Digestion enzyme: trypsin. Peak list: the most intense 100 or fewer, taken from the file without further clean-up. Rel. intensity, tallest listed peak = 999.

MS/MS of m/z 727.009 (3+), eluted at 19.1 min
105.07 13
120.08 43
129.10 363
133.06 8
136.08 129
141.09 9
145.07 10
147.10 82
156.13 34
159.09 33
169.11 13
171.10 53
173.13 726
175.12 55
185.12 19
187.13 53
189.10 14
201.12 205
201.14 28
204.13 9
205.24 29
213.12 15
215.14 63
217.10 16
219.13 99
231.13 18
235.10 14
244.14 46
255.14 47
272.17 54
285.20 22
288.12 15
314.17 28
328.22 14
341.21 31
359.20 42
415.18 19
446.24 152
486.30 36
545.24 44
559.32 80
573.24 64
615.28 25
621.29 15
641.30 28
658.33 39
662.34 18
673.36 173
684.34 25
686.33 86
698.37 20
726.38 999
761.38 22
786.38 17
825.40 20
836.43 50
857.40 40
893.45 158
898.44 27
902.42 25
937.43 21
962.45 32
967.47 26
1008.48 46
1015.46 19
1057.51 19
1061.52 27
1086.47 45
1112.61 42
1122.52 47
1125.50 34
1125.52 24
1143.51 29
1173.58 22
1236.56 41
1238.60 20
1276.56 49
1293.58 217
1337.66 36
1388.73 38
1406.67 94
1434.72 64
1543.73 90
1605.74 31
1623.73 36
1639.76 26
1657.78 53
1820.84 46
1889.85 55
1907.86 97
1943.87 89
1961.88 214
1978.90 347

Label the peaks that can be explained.
y(1) (175.12); y(3) (359.20); y(4) (446.24); y(5) (559.32); y(6) (673.36); y(7) (836.43); y(8) (893.45); y(9) (1008.48); y(10) (1122.52); y(11) (1236.56); y(12) (1293.58); y(13) (1406.67); y(14) (1543.73); y(15) (1657.78); y(18) (1978.90); b(2) (201.12); b(10) (1057.51); b(17) (1820.84); b(18) (1907.86); y(12)-NH3 (1276.56); y(15)-H2O (1639.76); y(18)-NH3 (1961.88); b(18)-H2O (1889.85); a(2) (173.13); immonium Y (136.08)

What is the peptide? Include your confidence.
{"SIASYNHLGNNDGYNLSSPR": "99%"}

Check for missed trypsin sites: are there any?
Zero missed sites.

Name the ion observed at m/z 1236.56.
mz=1236.56; ion=y(11); description=the last 11 residues (NNDGYNLSSPR), charge 1+

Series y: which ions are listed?
y1, y3, y4, y5, y6, y7, y8, y9, y10, y11, y12, y13, y14, y15 and y18.